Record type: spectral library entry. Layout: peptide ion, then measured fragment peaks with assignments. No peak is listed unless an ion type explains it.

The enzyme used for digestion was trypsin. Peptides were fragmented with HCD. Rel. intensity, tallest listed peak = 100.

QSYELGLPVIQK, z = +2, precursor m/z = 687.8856
- 136.0764=100 (immonium Y)
- 584.3799=57 (y(5))
- 754.4880=29 (y(7))
- 129.1028=28 (y(1)-H2O)
- 293.1146=23 (int(YE))
- 388.2559=22 (y(3))
- 147.1133=20 (y(1))
- 258.1452=17 (y(2)-NH3)
- 275.1720=17 (y(2))
- 197.1289=17 (int(PV))
- 773.3880=15 (b(7)-H2O)
- 198.0890=13 (b(2)-H2O)
- 216.0976=13 (b(2))
- 367.2356=12 (int(GLPV))
- 867.5756=11 (y(8))
- 143.1185=11 (int(LG-CO))
- 491.1809=11 (b(4)-NH3)
- 188.1053=11 (a(2))
- 257.1617=10 (y(2)-H2O)
- 130.0872=10 (y(1)-NH3)
- 171.1136=10 (int(LG))
- 969.5035=10 (b(9)-H2O)
- 438.2726=10 (int(PVIQ))
Chance of being right: 0.99